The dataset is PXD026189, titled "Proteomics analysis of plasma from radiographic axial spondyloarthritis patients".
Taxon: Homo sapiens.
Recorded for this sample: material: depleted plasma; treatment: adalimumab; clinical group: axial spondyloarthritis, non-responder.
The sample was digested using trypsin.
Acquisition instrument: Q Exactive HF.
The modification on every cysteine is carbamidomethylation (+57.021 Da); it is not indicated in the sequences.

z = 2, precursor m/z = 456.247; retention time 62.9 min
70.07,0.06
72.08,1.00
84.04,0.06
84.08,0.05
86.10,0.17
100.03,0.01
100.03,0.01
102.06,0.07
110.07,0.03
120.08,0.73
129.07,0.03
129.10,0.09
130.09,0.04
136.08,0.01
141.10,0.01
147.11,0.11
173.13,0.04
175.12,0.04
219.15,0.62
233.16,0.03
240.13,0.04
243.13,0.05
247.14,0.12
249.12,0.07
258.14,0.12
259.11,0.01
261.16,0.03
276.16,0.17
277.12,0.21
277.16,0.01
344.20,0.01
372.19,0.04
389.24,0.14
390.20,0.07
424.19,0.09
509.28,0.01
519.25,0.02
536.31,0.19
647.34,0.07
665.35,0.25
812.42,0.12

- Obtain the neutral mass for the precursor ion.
  910.479 Da, from (m/z − 1.00728) × 2.

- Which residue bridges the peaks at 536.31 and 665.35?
  The gap comes to 129.04. The residue that fits is glutamine (Q) with deamidation, residue mass 129.04.

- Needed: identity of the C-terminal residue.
  Lysine, K.

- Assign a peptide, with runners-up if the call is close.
  VFQ[+0.9840]FLEK
Conf.: 0.99
Close rivals: none in contention

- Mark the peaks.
  72.08 (imm(V)) | 84.04 (imm(E-H2O)) | 84.08 (imm(K-NH3)) | 86.10 (imm(L/I)) | 102.06 (imm(E)) | 120.08 (imm(F)) | 129.10 (y1-H2O) | 130.09 (y1-NH3) | 147.11 (y1) | 219.15 (a2) | 233.16 (int. FL-CO) | 243.13 (int. LE) | 247.14 (b2) | 249.12 (int. FQ[+0.9840]-CO) | 258.14 (y2-H2O) | 261.16 (int. FL) | 276.16 (y2) | 277.12 (int. FQ[+0.9840]) | 389.24 (y3) | 424.19 (int. FQ[+0.9840]F) | 519.25 (int. Q[+0.9840]FLE) | 536.31 (y4) | 647.34 (y5-H2O) | 665.35 (y5) | 812.42 (y6)

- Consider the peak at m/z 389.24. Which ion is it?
  The ion y3 accounts for m/z 389.24: the last 3 residues (LEK), charge 1+.

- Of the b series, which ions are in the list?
  b2.

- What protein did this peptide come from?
  Complement C5 (C5, P01031), residues 623 to 629; it is shared, with other genes numbering 1.